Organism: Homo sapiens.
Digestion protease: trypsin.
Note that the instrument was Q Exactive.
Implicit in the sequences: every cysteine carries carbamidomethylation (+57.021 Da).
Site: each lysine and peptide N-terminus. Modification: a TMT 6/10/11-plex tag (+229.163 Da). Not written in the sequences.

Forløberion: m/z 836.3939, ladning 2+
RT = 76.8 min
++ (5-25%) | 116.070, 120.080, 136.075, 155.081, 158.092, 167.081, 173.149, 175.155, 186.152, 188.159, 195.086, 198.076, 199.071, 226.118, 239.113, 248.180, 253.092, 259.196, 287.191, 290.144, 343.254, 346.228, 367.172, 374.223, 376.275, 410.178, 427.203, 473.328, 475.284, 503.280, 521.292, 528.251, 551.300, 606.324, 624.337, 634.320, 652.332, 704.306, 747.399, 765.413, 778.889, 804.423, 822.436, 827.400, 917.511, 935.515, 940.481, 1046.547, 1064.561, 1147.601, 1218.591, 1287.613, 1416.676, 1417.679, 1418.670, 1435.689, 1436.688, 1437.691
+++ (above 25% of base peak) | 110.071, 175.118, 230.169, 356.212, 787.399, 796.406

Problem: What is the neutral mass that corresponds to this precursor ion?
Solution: 1670.773 Da; that is (m/z − 1.00728) times 2.

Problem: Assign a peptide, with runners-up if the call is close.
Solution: GS(ph)FMLGLETHDR (confidence 99%)

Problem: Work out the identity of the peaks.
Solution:
110.07: immonium H
120.08: immonium F
158.09: y1-NH3
175.12: y1
230.17: cleaved tag
239.11: internal TH
253.09: internal HD
259.20: a1
287.19: b1
290.14: y2
356.21: b2-H3PO4
410.18: y3-NH3
427.20: y3
503.28: b3-H3PO4
528.25: y4
634.32: b4-H3PO4
747.40: b5-H3PO4
787.40: precursor-H3PO4^2+
804.42: b6-H3PO4
827.40: y7
917.51: b7-H3PO4
940.48: y8
1046.55: b8-H3PO4
1147.60: b9-H3PO4
1218.59: y10
1287.61: y11-H3PO4